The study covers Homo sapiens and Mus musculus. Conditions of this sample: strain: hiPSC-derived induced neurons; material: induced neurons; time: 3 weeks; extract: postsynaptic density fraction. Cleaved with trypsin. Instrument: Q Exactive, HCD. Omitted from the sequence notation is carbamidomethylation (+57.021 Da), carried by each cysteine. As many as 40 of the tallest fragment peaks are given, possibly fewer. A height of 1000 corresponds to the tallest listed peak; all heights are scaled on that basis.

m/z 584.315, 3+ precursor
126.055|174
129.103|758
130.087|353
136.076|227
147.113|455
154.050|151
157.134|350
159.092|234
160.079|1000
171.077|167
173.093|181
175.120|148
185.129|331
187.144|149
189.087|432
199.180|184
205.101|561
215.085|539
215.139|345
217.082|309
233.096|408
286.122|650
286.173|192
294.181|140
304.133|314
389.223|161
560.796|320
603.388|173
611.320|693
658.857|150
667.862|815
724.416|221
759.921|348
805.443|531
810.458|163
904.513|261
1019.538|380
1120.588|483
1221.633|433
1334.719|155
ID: MTAILTTDVSDKAGSIK - uncertain; or MTAILTTDVSDKAGSLK - uncertain
The sequence fits with Ile and with Leu.
Observed mass: 1749.923 Da
Peaks accounted for, assuming the first:
126.055|174 [?]
129.103|758 [y1-H2O]
130.087|353 [y1-NH3]
136.076|227 [?]
147.113|455 [y1]
154.050|151 [?]
157.134|350 [int(AI-CO)]
159.092|234 [?]
160.079|1000 [?]
171.077|167 [?]
173.093|181 [int(TA)]
175.120|148 [?]
185.129|331 [int(AI)]
187.144|149 [int(LT-CO)]
189.087|432 [int(TD-CO)]
199.180|184 [?]
205.101|561 [a2]
215.085|539 [b2-H2O]
215.139|345 [int(LT)]
217.082|309 [int(TD)]
233.096|408 [b2]
286.122|650 [b3-H2O]
286.173|192 [?]
294.181|140 [?]
304.133|314 [b3]
389.223|161 [?]
560.796|320 [y11 2+]
603.388|173 [y6]
611.320|693 [y12 2+]
658.857|150 [y13-H2O 2+]
667.862|815 [y13 2+]
724.416|221 [?]
759.921|348 [y15 2+]
805.443|531 [y8]
810.458|163 [?]
904.513|261 [y9]
1019.538|380 [y10]
1120.588|483 [y11]
1221.633|433 [y12]
1334.719|155 [y13]